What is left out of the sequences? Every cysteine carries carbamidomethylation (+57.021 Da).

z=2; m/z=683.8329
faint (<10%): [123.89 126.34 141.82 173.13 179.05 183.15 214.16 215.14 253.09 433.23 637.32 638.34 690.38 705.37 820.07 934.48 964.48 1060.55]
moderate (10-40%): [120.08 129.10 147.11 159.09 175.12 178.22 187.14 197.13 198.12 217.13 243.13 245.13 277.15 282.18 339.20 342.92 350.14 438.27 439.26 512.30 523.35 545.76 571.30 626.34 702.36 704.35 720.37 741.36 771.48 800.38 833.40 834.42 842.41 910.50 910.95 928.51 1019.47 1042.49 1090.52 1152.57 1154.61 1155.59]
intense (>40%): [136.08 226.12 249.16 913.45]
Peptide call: LYAWEHIFCK
Match confidence: 99%
Lower-ranked matches: none in contention
Modifications: only the fixed ones; Error: -2.0 ppm; Explained intensity: 34%; Bond coverage: 7 of 9; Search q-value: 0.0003; Protein match: ATP-binding cassette sub-family C member 9 (ABCC9, O60706); Species: Homo sapiens; Observed mass: 1365.651 Da; Residues whose order the peaks leave open: L1-Y2, F8-C9
Peaks accounted for:
m/z 120.08: imm. F
m/z 129.10: y1-H2O
m/z 136.08: imm. Y
m/z 147.11: y1
m/z 159.09: imm. W
m/z 249.16: a2
m/z 277.15: b2
m/z 545.76: y8²⁺
m/z 704.35: y5
m/z 800.38: b6
m/z 833.40: y6
m/z 913.45: b7
m/z 1019.47: y7
m/z 1090.52: y8
Likely also present: IYPQIPDHLKEPFLEATDNSHLR, charge 4, m/z 684.10; its peaks: y1 175.12, y4 512.30, y5 626.34, y6 741.36, y7 842.41, b8 964.48, y9 1042.49

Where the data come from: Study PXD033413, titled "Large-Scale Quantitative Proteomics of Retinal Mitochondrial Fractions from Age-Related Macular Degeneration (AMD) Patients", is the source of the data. Source organism: Homo sapiens. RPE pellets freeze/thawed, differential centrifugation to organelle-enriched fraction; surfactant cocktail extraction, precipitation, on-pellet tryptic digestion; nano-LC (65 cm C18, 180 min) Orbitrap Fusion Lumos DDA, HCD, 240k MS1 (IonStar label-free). Conditions of this sample: material: retinal pigment epithelium, organelle-enriched fraction; clinical group: no AMD (Minnesota Grading System stage 1). Digestion enzyme: trypsin. Instrument for these spectra: Orbitrap Fusion Lumos.